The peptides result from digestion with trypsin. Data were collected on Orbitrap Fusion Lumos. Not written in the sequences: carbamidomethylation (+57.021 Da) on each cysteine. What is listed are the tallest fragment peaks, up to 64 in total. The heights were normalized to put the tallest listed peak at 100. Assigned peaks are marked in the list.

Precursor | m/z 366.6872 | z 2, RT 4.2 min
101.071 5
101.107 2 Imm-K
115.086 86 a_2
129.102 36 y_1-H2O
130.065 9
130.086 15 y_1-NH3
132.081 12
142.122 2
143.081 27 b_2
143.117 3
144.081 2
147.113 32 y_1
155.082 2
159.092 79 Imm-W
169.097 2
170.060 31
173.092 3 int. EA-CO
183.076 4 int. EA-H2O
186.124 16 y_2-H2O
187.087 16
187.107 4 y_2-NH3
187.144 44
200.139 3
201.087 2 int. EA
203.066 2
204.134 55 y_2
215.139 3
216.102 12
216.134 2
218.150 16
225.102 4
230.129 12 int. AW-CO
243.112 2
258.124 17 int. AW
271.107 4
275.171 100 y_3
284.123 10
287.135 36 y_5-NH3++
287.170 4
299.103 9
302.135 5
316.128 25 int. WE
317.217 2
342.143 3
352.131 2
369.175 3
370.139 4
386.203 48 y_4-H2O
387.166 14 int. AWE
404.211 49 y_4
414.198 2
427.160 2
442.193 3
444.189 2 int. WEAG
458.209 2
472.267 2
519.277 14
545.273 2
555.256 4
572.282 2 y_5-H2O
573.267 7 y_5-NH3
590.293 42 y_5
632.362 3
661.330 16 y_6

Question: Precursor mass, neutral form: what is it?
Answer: 731.360 Da, the result of (m/z minus 1.00728) times 2.

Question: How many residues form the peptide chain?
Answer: 7 residues in total.

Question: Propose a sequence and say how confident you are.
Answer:
#1 AAWEAGK, probability 0.99

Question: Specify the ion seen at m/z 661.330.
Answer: The peak at m/z 661.330 belongs to y_6, i.e. the last 6 residues (AWEAGK), charge 1+.

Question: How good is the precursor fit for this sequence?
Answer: Error in ppm: -0.5 (calculated m/z 366.6874).